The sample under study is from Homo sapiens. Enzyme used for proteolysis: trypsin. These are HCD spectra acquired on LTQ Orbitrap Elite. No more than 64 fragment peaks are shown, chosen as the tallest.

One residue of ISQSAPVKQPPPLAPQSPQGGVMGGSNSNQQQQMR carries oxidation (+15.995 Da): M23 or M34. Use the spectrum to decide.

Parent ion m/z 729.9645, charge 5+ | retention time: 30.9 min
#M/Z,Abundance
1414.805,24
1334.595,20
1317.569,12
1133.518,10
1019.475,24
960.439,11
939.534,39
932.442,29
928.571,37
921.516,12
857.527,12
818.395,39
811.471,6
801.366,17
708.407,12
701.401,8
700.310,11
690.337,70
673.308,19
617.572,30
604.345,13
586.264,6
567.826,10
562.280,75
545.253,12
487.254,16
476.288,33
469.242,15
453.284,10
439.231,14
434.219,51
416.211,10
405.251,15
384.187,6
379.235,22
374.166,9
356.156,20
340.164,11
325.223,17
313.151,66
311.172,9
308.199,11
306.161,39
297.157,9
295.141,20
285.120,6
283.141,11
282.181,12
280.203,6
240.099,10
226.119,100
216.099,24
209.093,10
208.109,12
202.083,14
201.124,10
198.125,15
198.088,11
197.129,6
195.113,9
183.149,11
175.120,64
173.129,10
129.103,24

Take y3+ at 434.219, y4+ at 562.280 and y5+ at 690.337: this evidence fits M23 and not M34. The modification is placed on M23, which gives ISQSAPVKQPPPLAPQSPQGGVM(ox)GGSNSNQQQQMR.

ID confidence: confident
Ions assigned:
mz,ion
175.12,y1+
306.16,y2+
434.22,y3+
562.28,y4+
690.34,y5+
818.40,y6+
932.44,y7+
1019.48,y8+
1133.52,y9+
1334.60,y12+
960.44,y18++
201.12,b2+
416.21,b4+
487.25,b5+
811.47,b8+
939.53,b9+
1414.81,b14+
545.25,y4-NH3+
673.31,y5-NH3+
801.37,y6-NH3+
1317.57,y12-NH3+
311.17,b3-H2O+
469.24,b5-H2O+
921.52,b9-H2O+
173.13,a2+
195.11,internal PP
197.13,internal PV
198.09,internal SQ-H2O
198.13,internal QP-CO
202.08,internal SN
216.10,internal SQ
226.12,internal QP
282.18,internal PLA
283.14,internal PQG
295.14,internal PQS-H2O
297.16,internal APQ
308.20,internal PPL
313.15,internal PQS
325.22,internal PVK
340.16,internal PQGG
374.17,internal SQSA
379.24,internal PPLA
384.19,internal QSAP
405.25,internal PPPL
439.23,internal PQGGV
453.28,internal PVKQ
476.29,internal PPPLA
586.26,internal PQGGVM(ox)
604.35,internal PPLAPQ